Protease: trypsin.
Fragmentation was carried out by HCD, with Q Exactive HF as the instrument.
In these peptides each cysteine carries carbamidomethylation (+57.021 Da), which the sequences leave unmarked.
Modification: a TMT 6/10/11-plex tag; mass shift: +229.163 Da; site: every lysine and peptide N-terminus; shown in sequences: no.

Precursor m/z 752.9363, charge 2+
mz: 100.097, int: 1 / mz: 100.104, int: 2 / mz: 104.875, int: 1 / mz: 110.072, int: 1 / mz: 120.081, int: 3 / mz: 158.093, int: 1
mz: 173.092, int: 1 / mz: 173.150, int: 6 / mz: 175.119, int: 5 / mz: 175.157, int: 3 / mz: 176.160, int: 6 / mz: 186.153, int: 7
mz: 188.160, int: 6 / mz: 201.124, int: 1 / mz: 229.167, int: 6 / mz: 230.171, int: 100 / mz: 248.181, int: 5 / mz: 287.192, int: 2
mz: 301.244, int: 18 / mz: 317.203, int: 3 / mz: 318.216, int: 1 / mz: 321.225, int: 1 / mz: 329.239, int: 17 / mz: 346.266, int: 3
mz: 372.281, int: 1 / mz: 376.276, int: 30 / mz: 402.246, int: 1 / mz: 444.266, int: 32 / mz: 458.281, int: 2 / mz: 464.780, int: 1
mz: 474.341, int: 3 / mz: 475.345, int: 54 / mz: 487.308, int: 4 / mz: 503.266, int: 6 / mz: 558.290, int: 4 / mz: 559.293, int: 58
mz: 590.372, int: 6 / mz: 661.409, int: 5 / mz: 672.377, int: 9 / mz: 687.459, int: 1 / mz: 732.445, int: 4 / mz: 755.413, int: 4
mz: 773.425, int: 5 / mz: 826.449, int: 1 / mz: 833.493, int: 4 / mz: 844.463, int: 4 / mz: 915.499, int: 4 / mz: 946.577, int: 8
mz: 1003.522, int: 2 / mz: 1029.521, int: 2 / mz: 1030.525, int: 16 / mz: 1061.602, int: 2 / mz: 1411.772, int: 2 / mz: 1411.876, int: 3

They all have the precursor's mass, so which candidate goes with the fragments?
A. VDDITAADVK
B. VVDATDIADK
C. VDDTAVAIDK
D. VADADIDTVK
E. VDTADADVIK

A - VDDITAADVK. Count of matched b and y ions: 16 for A, 2 for B, 6 for C, 4 for D and 4 for E.

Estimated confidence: 99%
Assignments:
ion	m/z
whole tag	230.171
b(3)	559.293
y(2)	475.345
b(2)	444.266
y(1)	376.276
a(1)	301.244
b(1)	329.239
b(8)	1030.525
b(4)	672.377
y(7)	946.577
y(3)	590.372
b(5)	773.425
y(4)	661.409
b(7)	915.499
b(6)	844.463
y(6)	833.493
y(5)	732.445
b(5)-18	755.413
y(8)	1061.602
int TA	173.092
b(6)-18	826.449